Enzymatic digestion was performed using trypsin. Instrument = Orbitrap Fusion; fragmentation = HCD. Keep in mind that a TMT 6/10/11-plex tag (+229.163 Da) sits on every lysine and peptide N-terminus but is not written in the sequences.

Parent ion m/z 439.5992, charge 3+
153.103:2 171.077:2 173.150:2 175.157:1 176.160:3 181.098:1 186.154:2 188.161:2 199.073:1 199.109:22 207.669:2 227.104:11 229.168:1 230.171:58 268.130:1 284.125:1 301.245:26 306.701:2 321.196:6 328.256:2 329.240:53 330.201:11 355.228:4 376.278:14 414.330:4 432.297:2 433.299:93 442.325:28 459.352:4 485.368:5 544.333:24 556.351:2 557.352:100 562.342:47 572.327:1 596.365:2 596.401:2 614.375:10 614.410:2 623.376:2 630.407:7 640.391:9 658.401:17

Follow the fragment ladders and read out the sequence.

The 3+ precursor ion, m/z 439.5992, has neutral mass 1315.776 Da.

In the y series, reading runs from the C-terminus and begins at water plus a proton (19.018):
y1 376.278: +357.260 = K(+229.16)
y2 433.299: +57.021 = G
y3 562.342: +129.043 = E
MH+ - last y ion: 754.44 = a gap of unknown composition

b series | from N-terminus | start H+ (1.007):
b1 329.240: +328.233 = V with the terminal +229.16
b2 442.325: +113.085 = L/I
b3 557.352: +115.027 = D
b4 658.401: +101.049 = T

Given the precursor mass, the b ion at 658.401 and the y ion at 562.342 break bonds that are 97.05 apart: P

The peptide matched here is VIDTPEGK; its mass is calculated as 1315.775 Da. Note that the steps do not separate L from I.

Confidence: very high, 99%
Peak labels: 181.098: internal TP-H2O, 199.109: internal TP, 227.104: internal PE, 230.171: tag ion, 284.125: internal PEG, 301.245: a1, 321.196: y4-H2O^2, 329.240: b1, 330.201: y4^2, 376.278: y1, 414.330: a2, 433.299: y2, 442.325: b2, 544.333: y3-H2O, 557.352: b3, 562.342: y3, 630.407: a4, 640.391: b4-H2O, 658.401: b4